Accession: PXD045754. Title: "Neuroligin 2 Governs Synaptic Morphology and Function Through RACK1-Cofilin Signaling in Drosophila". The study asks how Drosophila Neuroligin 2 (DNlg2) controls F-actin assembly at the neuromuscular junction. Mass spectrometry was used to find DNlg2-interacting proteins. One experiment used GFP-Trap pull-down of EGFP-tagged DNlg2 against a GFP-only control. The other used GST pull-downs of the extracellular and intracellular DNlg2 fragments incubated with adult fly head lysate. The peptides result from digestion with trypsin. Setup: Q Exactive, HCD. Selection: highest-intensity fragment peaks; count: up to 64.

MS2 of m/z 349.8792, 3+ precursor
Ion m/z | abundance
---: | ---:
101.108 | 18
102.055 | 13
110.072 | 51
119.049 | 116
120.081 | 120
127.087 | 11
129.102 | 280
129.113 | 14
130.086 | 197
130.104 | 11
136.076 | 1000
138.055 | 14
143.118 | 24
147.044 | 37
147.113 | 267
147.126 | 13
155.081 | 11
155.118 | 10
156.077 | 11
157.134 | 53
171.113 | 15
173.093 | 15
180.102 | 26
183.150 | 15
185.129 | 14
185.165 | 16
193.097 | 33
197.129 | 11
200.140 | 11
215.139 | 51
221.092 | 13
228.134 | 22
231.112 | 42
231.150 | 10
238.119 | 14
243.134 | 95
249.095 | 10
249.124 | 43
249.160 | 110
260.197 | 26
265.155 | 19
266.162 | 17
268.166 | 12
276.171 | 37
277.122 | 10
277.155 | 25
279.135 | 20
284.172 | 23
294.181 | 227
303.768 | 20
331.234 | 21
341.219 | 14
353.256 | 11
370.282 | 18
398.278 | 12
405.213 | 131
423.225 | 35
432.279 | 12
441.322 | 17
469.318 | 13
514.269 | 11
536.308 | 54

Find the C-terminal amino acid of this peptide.
K (lysine).

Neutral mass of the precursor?
That works out to 1046.616 Da: (m/z − 1.00728) × 3.

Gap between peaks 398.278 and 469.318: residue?
The interval measures 71.040 and matches alanine (A), residue mass 71.037.

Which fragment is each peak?
a1+: 101.11
y1-H2O+: 129.10
y1-NH3+: 130.09
y1-H2O+ 13C: 130.10
y1+: 147.11
y2+: 260.20
b3-NH3+: 268.17
y3+: 331.23
a4+: 370.28
b4+: 398.28
y4+: 432.28
a5+: 441.32
b5+: 469.32

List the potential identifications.
* KVGIAM[Oxidation]TAIK [0.99]

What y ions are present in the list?
y1, y2, y3 and y4.